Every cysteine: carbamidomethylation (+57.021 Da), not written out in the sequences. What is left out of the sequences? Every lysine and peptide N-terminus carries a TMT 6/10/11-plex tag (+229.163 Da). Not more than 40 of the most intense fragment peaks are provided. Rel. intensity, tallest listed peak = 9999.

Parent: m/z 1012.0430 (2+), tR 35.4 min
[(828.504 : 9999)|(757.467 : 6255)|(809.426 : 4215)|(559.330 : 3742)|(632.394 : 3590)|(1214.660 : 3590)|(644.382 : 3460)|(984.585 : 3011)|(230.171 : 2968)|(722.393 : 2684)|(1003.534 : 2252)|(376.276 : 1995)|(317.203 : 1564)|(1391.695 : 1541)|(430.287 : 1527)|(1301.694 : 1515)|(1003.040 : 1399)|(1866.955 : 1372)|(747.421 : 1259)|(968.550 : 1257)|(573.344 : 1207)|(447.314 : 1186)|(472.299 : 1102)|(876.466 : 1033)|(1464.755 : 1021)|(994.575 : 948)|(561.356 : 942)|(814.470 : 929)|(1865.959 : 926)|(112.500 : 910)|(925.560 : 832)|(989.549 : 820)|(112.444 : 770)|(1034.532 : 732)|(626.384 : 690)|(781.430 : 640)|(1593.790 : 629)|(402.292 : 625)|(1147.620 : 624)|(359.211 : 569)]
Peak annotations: 376.276 is y1 | 447.314 is y2 | 561.356 is y3 | 632.394 is y4 | 747.421 is y5 | 876.466 is y6 | 989.549 is y7 | 1214.660 is y9 | 1301.694 is y10 | 1464.755 is y11 | 1593.790 is y12 | 317.203 is b1 | 430.287 is b2 | 559.330 is b3 | 722.393 is b4 | 809.426 is b5 | 1034.532 is b7 | 1147.620 is b8 | 1391.695 is b10 | 402.292 is a2 | 781.430 is a5 | 1003.040 is prec-H2O 2+ | 1003.534 is prec-NH3 2+ | 230.171 is cleaved tag
Hits:
1. SIEYSPQLEDANAK (confidence 0.99)
Calculated mass: 2022.0675 Da; Backbone bonds with an ion: 12 of 13; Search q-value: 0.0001; Source protein: Heparan sulfate proteoglycan 2 (Hspg2, F1LTJ5); Precursor neutral mass: 2022.071 Da; Order not fixed by the main ion series: P6-Q7

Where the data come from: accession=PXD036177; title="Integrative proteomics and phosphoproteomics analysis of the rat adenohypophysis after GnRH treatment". The origin of the sample is Rattus norvegicus. Experimental condition: material: adenohypophysis; multiplexed conditions: negative control and GnRH (gonadorelin) treated. Cleavage enzyme: trypsin. Instrument: Q Exactive HF; fragmentation: HCD.